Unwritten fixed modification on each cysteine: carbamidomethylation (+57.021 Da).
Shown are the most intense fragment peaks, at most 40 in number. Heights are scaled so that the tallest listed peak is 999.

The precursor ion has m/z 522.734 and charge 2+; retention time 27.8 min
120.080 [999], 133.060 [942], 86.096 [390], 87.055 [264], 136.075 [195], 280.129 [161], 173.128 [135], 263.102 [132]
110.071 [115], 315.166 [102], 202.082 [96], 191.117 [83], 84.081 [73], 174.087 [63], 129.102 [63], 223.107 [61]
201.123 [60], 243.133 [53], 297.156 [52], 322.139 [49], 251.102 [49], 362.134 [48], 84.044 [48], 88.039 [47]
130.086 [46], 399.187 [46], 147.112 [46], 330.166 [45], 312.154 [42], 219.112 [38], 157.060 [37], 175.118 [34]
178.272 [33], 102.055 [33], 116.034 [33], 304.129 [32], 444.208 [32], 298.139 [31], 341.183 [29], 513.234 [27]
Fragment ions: 133.060 = y1+, 280.129 = y2+, 202.082 = b2+, 315.166 = b3+, 444.208 = b4+, 116.034 = y1-NH3+, 263.102 = y2-NH3+, 297.156 = b3-H2O+, 298.139 = b3-NH3+, 513.234 = b5-H2O+, 87.055 = a1+, 174.087 = a2+, 173.128 = int SL-CO, 191.117 = int AF-CO, 201.123 = int SL, 219.112 = int AF, 223.107 = int SY-CO, 243.133 = int LE, 251.102 = int SY, 304.129 = int SYA-H2O, 312.154 = int SLE-H2O, 322.139 = int SYA, 330.166 = int SLE, 84.044 = E-H2O immonium, 86.096 = L/I immonium, 102.055 = E immonium, 120.080 = F immonium, 136.075 = Y immonium
ID: NSLESYAFN
Estimated confidence: almost certain, 99%
Modified residues: none
Chemical formula: C46H65N11O17
Calculated mass: 1043.4560 Da
Intensity explained: 87%
Backbone bonds with an ion: 5 of 8
Observed mass: 1043.453 Da
Termini: one end was not made by the enzyme
Residues whose order the peaks leave open: N1-S2, S5-A7

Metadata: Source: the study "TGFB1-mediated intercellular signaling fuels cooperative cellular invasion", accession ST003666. Taxon: Homo sapiens. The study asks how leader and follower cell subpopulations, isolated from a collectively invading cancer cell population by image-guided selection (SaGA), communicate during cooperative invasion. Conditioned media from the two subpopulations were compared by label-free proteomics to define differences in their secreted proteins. Recorded for this sample: material: conditioned medium; strain: leader subpopulation. The protease here was trypsin. The instrument was Thermo Orbitrap Fusion Lumos Tribrid, and the fragmentation method was HCD.